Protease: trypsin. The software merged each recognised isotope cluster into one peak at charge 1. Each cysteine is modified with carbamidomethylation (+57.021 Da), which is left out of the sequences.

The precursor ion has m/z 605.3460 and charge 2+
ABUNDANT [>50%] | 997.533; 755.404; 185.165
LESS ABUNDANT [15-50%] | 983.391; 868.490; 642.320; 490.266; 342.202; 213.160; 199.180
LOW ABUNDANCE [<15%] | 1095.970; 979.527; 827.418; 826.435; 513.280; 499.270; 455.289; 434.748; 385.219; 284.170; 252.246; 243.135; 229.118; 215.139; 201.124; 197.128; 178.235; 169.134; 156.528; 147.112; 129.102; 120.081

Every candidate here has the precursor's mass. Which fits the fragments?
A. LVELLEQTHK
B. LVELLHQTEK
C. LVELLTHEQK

A

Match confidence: very strong
Marked peaks:
147.112  y1
284.170  y2
385.219  y3
513.280  y4
642.320  y5
755.404  y6
868.490  y7
434.748  y7++
997.533  y8
499.270  y8++
213.160  b2
342.202  b3
455.289  b4
129.102  y1-H2O
979.527  y8-H2O
490.266  y8-H2O++
185.165  a2
201.124  internal VE-CO
215.139  internal EL-CO
229.118  internal VE
243.135  internal EL